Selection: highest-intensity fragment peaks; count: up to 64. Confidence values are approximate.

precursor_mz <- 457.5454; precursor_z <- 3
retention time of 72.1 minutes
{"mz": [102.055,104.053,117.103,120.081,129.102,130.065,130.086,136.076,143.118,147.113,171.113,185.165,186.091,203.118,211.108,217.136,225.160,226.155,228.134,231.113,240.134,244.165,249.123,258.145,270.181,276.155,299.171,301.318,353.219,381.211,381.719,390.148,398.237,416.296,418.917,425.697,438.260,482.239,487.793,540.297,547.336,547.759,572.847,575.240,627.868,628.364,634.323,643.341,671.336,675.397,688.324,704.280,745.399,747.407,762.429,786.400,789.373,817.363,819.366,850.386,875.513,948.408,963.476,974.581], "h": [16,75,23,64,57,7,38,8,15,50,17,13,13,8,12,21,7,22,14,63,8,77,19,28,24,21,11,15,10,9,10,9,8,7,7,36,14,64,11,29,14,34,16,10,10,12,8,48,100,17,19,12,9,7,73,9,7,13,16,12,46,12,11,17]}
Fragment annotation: 147.113 is y1; 276.155 is y2; 850.386 is y6; 425.697 is y6^2; 963.476 is y7; 482.239 is y7^2; 547.759 is y8^2; 129.102 is y1-18; 130.086 is y1-17; 258.145 is y2-18; 390.148 is b3-18; 102.055 is a1; 249.123 is a2; 575.240 is internal CRWE; 104.053 is M immonium; 120.081 is F immonium
Best match: EFMLCRWEEK
Confidence in the match: 99%
Modified residues: none
Explained intensity: 36%
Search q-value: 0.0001
Protein: NADH dehydrogenase [ubiquinone] 1 alpha subcomplex subunit 8 (Ndufa8, Q9DCJ5)
Protein positions: 42-51
Taxon: Mus musculus
Measured neutral mass: 1369.614 Da
Order taken from the database: E1-F2, C5-E8

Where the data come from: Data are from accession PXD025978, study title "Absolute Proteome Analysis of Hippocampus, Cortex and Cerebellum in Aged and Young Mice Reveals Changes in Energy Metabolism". Organism of origin: Mus musculus. Brain regions lysed in SDS; MED FASP digestion with LysC then trypsin without cysteine alkylation; LC-MS/MS on Q Exactive HF; MaxQuant analysis with total protein approach quantification. Recorded for this sample: strain: C57BL/10J; extract: SDS lysate, MED FASP LysC and trypsin digest. The proteins were cleaved with trypsin. The fragmentation method was HCD, and the measurements were made on Q Exactive HF.